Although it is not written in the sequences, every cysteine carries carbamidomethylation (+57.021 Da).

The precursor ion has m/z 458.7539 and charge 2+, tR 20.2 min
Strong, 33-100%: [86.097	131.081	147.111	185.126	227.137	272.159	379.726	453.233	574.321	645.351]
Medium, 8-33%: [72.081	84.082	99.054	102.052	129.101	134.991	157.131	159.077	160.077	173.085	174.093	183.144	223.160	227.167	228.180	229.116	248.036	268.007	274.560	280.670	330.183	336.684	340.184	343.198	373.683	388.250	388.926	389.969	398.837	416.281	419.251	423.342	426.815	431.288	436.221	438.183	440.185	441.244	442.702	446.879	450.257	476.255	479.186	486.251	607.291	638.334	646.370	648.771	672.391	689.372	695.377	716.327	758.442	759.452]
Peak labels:
- immonium L/I, 86.097
- y6, 645.351
- b3, 272.159
- y5, 574.321
- a2, 131.081
- y7(2+), 379.726
- y1, 147.111
- b2, 159.077
- y1-H2O, 129.101
- b4, 343.198
- y7, 758.442
- immonium K-NH3, 84.082
- immonium V, 72.081
Top hit: SALAVAEQK (prob. 80%)
Neutral mass: 915.493 Da

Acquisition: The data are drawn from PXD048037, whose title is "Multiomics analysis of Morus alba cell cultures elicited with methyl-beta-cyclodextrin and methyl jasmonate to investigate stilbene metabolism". Sampled organism(s): Morus alba. The sample: material: suspension culture cells; extract: total protein, phenol extraction, tryptic digest. Proteins were proteolysed with trypsin. Instrument: 6550 iFunnel Q-TOF LC/MS (fragmentation by CID).